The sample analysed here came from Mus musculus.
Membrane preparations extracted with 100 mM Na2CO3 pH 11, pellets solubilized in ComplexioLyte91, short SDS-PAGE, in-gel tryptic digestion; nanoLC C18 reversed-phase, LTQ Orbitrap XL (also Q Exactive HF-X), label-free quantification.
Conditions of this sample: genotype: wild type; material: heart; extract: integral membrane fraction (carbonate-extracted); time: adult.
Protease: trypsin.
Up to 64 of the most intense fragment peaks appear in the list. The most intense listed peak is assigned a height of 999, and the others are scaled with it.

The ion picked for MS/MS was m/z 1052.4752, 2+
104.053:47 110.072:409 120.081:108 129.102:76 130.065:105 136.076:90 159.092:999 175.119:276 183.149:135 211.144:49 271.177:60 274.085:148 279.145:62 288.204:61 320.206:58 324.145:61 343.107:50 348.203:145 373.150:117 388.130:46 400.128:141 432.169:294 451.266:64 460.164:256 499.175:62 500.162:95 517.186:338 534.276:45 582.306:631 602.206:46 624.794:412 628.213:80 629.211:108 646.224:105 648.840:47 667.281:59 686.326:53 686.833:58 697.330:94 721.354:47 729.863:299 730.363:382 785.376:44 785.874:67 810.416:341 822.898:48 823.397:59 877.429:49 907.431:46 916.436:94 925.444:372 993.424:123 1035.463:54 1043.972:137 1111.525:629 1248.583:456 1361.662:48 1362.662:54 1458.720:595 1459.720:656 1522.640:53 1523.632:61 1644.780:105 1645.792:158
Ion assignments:
y1 +R	175.119
y2 +I	288.204
y3 +Y	451.266
y4 +M	582.306
y5 +D	697.330
y6 +L	810.416
y7 +D	925.444
y8 +W	1111.525
y9 +H	1248.583
y9++	624.794
y10 +I	1361.662
y11 +P	1458.720
y11++	729.863
y13 +GE	1644.780
y13++	822.898
b2 +[+27.9949]-MN	274.085
b3 +W	460.164
b4 +G	517.186
b5 +E	646.224
b8 +PIH	993.424
b12	1522.640
y2-NH3	271.177
y7-H2O	907.431
y11-NH3++	721.354
y12-H2O++	785.376
y12-NH3++	785.874
b4-H2O	499.175
b4-NH3	500.162
b5-H2O	628.213
a3	432.169
PI-CO internal	183.149
PI internal	211.144
HW internal	324.145
PIH internal	348.203
WGE internal	373.150
imm. M	104.053
imm. H	110.072
imm. Y	136.076
imm. W	159.092
y11++ M+1	730.363
y13++ M+1	823.397
y10 M+1	1362.662
y11 M+1	1459.720
b12 M+1	1523.632
y13 M+1	1645.792
Likeliest peptide: [+27.9949]-MNWGEPIHWDLDMYIR
Assignment confidence: 0.65
Alternatives: nothing close
Neutral mass: 2102.936 Da